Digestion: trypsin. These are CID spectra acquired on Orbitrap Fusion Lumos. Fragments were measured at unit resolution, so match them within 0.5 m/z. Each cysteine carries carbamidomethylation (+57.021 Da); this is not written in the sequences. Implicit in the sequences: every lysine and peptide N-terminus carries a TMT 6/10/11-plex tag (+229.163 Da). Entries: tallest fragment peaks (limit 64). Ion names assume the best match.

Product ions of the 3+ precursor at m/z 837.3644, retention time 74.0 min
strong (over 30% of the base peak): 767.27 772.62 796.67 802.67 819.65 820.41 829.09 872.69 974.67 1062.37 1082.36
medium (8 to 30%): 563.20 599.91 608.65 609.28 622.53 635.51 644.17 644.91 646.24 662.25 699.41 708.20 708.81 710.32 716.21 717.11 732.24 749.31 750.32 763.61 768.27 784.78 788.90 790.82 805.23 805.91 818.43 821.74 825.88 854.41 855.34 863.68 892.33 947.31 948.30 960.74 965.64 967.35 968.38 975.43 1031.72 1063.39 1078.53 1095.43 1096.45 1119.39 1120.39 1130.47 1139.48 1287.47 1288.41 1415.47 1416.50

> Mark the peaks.
563.20 y5; 710.32 y6 +F; 767.27 y7 +G; 854.41 y8 +S; 967.35 y9 +L; 1095.43 y10 +Q; 646.24 b4; 818.43 b6 +GD; 947.31 b7 +E; 1062.37 b8 +D; 1119.39 b9 +G; 1287.47 b11 +PA; 644.17 b11^2; 1415.47 b12 +Q; 708.20 b12^2; 772.62 b13^2 +Q; 829.09 b14^2 +L; 872.69 b15^2 +S; 974.67 b17^2 +GF; 1082.36 b19^2 +NT; 1139.48 b20^2 +N; 749.31 y7-H2O; 699.41 b12-H2O^2; 768.27 y7+i; 948.30 b7+i; 1063.39 b8+i; 1120.39 b9+i; 1288.41 b11+i; 1416.50 b12+i

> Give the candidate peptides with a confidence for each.
1) EDGDGDEDGPAQQLSGFNTNQS, probability 0.99